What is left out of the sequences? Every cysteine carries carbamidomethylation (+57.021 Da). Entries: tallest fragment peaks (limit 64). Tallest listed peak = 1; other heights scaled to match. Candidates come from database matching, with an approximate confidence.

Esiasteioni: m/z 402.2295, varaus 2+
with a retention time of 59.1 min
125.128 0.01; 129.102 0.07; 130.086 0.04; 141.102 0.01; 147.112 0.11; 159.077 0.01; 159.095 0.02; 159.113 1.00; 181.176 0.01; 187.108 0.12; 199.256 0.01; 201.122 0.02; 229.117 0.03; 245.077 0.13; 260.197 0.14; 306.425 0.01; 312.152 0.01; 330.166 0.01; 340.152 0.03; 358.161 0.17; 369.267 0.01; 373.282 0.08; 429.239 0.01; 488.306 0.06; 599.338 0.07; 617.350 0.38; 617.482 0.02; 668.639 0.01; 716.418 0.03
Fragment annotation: 147.11 (y1), 260.20 (y2), 373.28 (y3), 488.31 (y4), 617.35 (y5), 716.42 (y6), 187.11 (b2), 129.10 (y1-H2O), 130.09 (y1-NH3), 599.34 (y5-H2O), 159.11 (a2), 201.12 (VE-CO internal), 229.12 (VE internal), 245.08 (ED internal), 340.15 (EDI-H2O internal), 358.16 (EDI internal)
Best candidate: SVEDILK (98%)
Modifications: none | Molecular formula: C35H62N8O13 | Calculated mass: 802.4436 Da | Error: +1.0 ppm | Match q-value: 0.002 | Observed mass: 802.444 Da | Cleavage: one end was not made by the enzyme | Stretches of unproven order: none

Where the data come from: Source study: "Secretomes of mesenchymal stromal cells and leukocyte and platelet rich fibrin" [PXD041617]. Organism: Homo sapiens. Conditions of this sample: material: L-PRF conditioned medium; extract: conditioned medium, 3 kDa ultrafiltration. Protease: trypsin. Fragmentation by HCD; spectra measured on LTQ Orbitrap Elite.